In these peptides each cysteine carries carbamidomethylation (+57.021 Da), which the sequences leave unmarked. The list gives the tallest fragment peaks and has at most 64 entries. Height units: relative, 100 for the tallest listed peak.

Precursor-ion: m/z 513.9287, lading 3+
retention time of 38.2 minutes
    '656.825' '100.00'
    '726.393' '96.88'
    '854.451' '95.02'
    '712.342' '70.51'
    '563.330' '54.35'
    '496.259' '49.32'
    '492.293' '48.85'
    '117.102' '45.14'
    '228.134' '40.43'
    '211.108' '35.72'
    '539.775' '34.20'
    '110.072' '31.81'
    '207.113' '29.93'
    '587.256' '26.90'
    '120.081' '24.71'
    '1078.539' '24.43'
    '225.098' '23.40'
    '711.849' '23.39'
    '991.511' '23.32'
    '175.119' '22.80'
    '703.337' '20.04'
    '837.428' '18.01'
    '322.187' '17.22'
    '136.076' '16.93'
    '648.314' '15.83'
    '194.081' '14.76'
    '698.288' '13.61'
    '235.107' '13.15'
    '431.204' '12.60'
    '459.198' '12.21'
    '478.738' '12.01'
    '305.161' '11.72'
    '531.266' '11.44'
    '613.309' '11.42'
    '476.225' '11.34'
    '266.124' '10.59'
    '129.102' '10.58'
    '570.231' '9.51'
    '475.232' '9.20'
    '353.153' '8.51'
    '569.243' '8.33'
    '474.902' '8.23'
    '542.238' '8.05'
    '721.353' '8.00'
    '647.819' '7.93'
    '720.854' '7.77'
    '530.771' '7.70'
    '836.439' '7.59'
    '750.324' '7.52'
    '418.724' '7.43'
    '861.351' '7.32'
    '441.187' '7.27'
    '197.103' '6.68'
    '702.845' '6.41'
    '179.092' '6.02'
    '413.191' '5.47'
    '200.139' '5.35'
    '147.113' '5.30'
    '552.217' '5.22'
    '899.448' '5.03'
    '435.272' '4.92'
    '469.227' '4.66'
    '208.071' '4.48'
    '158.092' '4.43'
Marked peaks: 175.119 is y1+ +R, 322.187 is y2+ +F, 435.272 is y3+ +I, 492.293 is y4+ +G, 563.330 is y5+ +A, 726.393 is y6+ +Y, 854.451 is y7+ +Q, 991.511 is y8+ +H, 496.259 is y8++, 1078.539 is y9+ +S, 539.775 is y9++, 613.309 is y10++ +F, 656.825 is y11++ +S, 720.854 is y12++ +Q, 228.134 is b2+ +VQ, 158.092 is y1-NH3+, 305.161 is y2-NH3+, 837.428 is y7-NH3+, 530.771 is y9-H2O++, 647.819 is y11-H2O++, 648.314 is y11-NH3++, 711.849 is y12-H2O++, 712.342 is y12-NH3++, 211.108 is b2-NH3+, 200.139 is a2+, 197.103 is internal SH-CO, 207.113 is internal SF-CO, 225.098 is internal SH, 235.107 is internal SF, 266.124 is internal HQ, 459.198 is internal SFSH, 110.072 is immonium H, 120.081 is immonium F, 136.076 is immonium Y, 721.353 is y12++ iso1
Hits: {"VQSFSHQYAGIFR": 0.99}
Formula: C71H102N20O19 | Calculated monoisotopic mass: 1538.7630 Da | Precursor error: +0.8 ppm | Explained intensity: 76% | Protein match: Calpain-13 (CAPN13, Q6MZZ7) | Species: Homo sapiens | Order taken from the database: none

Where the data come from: Source species: Homo sapiens. Fragmentation was done with HCD.